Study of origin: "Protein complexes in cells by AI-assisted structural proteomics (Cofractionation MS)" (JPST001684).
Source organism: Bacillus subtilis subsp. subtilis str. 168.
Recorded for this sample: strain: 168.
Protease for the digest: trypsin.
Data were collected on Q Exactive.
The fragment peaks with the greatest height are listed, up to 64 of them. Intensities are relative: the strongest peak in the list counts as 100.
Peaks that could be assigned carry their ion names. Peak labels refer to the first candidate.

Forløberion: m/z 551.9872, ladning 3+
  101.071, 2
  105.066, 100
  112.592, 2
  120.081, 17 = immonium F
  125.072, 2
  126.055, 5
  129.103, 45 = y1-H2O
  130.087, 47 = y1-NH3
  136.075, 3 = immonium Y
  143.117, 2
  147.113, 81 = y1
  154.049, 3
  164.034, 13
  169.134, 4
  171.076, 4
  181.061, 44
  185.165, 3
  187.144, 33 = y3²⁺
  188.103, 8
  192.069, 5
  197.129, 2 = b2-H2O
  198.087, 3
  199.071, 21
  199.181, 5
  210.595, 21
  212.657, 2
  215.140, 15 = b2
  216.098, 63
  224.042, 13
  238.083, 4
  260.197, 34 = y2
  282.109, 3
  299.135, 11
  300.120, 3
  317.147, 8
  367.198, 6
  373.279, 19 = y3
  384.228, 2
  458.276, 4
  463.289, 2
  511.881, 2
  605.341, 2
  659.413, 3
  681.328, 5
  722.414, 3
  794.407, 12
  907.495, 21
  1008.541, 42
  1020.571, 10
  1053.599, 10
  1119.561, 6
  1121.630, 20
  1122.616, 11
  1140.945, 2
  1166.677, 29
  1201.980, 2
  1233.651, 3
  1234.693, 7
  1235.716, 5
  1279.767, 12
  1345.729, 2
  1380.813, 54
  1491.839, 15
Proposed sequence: TITRWAGYFKGILK (strong)
Mods: none
Calculated monoisotopic mass: 1652.9402 Da
Error: -0.3 ppm
Matched intensity: 32%
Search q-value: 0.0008
Organism: Bacillus subtilis
Measured neutral mass: 1652.940 Da